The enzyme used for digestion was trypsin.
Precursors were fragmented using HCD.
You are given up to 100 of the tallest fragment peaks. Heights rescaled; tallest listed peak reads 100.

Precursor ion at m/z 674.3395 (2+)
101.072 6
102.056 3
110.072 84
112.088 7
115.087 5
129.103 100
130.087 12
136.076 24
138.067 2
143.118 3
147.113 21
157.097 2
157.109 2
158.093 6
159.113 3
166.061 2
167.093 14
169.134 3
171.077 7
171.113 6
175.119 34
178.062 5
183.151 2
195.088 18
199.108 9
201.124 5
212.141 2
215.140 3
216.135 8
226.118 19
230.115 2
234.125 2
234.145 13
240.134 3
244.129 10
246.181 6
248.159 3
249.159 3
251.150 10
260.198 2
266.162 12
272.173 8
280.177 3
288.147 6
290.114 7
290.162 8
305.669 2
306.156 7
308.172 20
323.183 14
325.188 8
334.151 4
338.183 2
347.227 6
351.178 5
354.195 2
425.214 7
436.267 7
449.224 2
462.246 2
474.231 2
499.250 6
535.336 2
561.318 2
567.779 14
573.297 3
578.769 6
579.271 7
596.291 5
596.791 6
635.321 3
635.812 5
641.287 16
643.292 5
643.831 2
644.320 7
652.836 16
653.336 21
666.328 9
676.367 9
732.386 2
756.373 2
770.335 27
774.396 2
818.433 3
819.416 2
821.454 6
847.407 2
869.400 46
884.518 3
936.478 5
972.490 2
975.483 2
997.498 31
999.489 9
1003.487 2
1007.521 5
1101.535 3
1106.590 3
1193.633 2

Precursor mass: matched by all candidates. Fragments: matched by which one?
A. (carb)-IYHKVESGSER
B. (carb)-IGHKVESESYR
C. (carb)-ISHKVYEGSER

Final answer: B, (carb)-IGHKVESESYR. Count the b and y ions that match: 3 for A, 13 for B and 4 for C.

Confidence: 99%
Peaks accounted for:
ion	m/z
y1 +R	175.119
y2 +Y	338.183
y3 +S	425.214
y5 +SE	641.287
y6 +E	770.335
y7 +V	869.400
y8 +K	997.498
y8(2+)	499.250
y9(2+) +H	567.779
y10(2+) +G	596.291
b1 +(carb)-I	157.097
b3 +GH	351.178
b6(2+) +KVE	354.195
y1-H2O	157.109
y1-NH3	158.093
b4-NH3	462.246
b5-NH3	561.318
b10-NH3(2+)	578.769
a1	129.103
a3	323.183
int. GH-CO	167.093
int. GH	195.088
int. HK	266.162
immonium E	102.056
immonium H	110.072
immonium R-NH3	112.088
immonium Y	136.076
b10-NH3(2+) M+1	579.271
y10(2+) M+1	596.791